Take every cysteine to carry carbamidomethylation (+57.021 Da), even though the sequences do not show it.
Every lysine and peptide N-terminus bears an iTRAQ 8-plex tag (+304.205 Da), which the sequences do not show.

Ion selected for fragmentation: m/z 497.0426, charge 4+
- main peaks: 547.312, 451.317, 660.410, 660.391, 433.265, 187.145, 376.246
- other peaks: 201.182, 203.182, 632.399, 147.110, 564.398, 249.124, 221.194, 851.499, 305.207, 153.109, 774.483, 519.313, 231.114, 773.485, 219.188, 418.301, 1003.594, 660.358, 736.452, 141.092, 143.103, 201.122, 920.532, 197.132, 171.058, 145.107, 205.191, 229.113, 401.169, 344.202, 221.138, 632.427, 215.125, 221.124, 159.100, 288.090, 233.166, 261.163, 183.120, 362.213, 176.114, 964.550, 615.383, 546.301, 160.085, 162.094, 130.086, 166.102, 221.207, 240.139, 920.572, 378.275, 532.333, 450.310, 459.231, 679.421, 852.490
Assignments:
451.317 → y1 +K
564.398 → y2 +I
679.421 → y3 +D
736.452 → y4 +G
964.550 → y6 +LD
376.246 → b1 +A
433.265 → b2 +G
547.312 → b3 +N
660.391 → b4 +I
773.485 → b5 +L
920.532 → b6 +F
1003.594 → b7-H2O
519.313 → a3
632.399 → a4
First choice: AGNILFTLDGDIK, probability 99%
Formula: C76[13C]14H149N21[15N]2O26; Precursor error: -2.1 ppm; Matched intensity: 46%; Protein match: STE20-like serine/threonine-protein kinase (Slk, O54988); Species: Mus musculus; Neutral mass: 1984.141 Da

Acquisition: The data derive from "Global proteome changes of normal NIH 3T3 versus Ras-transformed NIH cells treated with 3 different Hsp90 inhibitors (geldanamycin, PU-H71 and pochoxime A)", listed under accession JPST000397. The sample derives from Mus musculus. The peptides come from proteins digested with trypsin. The spectra were recorded on TripleTOF 5600.